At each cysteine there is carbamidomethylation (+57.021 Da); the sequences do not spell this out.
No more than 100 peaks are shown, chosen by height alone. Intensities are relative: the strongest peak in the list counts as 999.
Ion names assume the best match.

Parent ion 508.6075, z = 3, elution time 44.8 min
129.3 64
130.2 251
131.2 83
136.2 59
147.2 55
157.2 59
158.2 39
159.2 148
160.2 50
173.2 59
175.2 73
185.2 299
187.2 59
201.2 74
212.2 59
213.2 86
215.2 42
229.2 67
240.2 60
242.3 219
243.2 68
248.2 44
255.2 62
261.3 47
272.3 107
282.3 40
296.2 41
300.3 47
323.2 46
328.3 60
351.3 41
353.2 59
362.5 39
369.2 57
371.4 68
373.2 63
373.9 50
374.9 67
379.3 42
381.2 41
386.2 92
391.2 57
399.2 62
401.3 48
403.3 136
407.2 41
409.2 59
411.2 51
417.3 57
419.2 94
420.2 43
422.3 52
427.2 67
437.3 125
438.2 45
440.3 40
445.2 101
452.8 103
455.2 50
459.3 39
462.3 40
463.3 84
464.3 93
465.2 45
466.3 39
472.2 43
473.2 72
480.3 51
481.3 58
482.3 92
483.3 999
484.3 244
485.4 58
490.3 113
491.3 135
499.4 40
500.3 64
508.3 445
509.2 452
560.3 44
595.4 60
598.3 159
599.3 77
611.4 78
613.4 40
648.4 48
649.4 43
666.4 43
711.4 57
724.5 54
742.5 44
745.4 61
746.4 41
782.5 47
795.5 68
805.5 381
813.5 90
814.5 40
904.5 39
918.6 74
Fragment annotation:
175.2	y1
272.3	y2
386.2	y3
483.3	y4
242.3	y4++
598.3	y5
711.4	y6
782.5	y7
371.4	b3
500.3	b4
613.4	b5
742.5	b6
813.5	b7
464.3	b8++
240.2	b2-H2O
482.3	b4-H2O
595.4	b5-H2O
484.3	y4 iso1
599.3	y5 iso1
814.5	b7 iso1
Possible sequences:
#1 EKLEIEALDPNPR (very high, 99%)
PTMs: none
Share of listed intensity explained: 30%
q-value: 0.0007
Organism: Trypanosoma brucei

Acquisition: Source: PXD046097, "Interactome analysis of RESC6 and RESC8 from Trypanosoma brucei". Sample organism: Trypanosoma brucei. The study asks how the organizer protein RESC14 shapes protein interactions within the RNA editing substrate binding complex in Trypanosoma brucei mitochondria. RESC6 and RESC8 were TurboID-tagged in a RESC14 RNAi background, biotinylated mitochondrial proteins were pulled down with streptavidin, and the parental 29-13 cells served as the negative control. The sample: strain: procyclic form 29-13; material: mitochondrial extract; extract: streptavidin pulldown of biotinylated proteins; genotype: parental (no TurboID). The digestion used trypsin. MS instrument: Orbitrap Fusion Lumos | fragmentation: HCD. The fragment scans are low resolution (about ±0.5 m/z).